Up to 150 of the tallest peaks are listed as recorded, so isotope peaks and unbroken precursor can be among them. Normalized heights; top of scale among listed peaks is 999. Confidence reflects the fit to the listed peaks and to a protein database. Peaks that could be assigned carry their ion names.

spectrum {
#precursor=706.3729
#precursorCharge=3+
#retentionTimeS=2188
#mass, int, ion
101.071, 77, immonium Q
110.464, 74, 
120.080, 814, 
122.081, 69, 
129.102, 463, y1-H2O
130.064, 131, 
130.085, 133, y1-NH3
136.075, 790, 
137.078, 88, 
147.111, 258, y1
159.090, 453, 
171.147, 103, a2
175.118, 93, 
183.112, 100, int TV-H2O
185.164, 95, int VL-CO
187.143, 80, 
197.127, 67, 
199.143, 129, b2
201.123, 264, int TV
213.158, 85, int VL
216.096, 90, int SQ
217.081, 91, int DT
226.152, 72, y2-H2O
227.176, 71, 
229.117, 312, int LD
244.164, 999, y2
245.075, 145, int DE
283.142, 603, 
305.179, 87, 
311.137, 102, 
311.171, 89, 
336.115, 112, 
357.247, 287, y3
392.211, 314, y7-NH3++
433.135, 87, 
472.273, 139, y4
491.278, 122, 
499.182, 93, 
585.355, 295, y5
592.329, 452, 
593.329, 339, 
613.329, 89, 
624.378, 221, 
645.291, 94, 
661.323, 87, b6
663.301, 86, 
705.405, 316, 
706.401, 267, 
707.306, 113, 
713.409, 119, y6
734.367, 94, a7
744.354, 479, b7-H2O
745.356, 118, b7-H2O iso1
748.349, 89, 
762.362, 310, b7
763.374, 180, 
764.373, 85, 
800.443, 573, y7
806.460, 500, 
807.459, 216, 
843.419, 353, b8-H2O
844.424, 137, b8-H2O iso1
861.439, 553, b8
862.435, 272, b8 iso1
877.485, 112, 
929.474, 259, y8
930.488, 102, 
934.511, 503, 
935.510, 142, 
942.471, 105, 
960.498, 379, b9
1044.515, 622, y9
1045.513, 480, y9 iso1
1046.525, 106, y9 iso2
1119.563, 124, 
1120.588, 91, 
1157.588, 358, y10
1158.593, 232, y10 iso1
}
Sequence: VVLM[Oxidation]SDTVVLDESQLDLPK
ID confidence: 0.99
Mods: oxidation on M4
Theoretical neutral mass: 2116.0973 Da
Precursor error: -0.2 ppm
Matched intensity: 55%
Bonds covered: 14 of 18
Protein match: Sigma-54 dependent transcriptional regulator (VC_0665, Q9KU59)
Residues: 366-384
Species: Vibrio cholerae

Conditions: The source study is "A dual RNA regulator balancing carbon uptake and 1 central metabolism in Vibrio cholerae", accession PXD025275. The sample under study is from Vibrio cholerae O1 biovar El Tor str. N16961. For digestion, trypsin was used. Instrument used: Q Exactive Plus. Fragmentation used: HCD.